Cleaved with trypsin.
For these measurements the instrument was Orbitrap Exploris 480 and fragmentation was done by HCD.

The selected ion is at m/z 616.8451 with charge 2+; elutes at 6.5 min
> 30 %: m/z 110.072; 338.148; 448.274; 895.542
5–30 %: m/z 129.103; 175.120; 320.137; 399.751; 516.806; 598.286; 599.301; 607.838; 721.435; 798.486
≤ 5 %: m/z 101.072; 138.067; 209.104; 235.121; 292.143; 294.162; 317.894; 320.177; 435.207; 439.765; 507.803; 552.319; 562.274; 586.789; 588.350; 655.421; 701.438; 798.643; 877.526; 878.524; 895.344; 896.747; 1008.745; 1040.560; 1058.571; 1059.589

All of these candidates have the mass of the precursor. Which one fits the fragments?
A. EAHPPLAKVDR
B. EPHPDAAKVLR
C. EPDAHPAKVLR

Selected: A, EAHPPLAKVDR. Matches (b and y ions) = 12 for A, 3 for B and 3 for C.

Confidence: 0.99
Identified fragments: 175.120 y1, 588.350 y5, 701.438 y6, 798.486 y7, 399.751 y7 2+, 895.542 y8, 448.274 y8 2+, 516.806 y9 2+, 552.319 y10 2+, 338.148 b3, 435.207 b4, 1058.571 b10, 877.526 y8-H2O, 878.524 y8-NH3, 439.765 y8-NH3 2+, 507.803 y9-H2O 2+, 320.137 b3-H2O, 1040.560 b10-H2O, 607.838 precursor-H2O 2+, 209.104 int AH, 235.121 int HP, 110.072 immonium H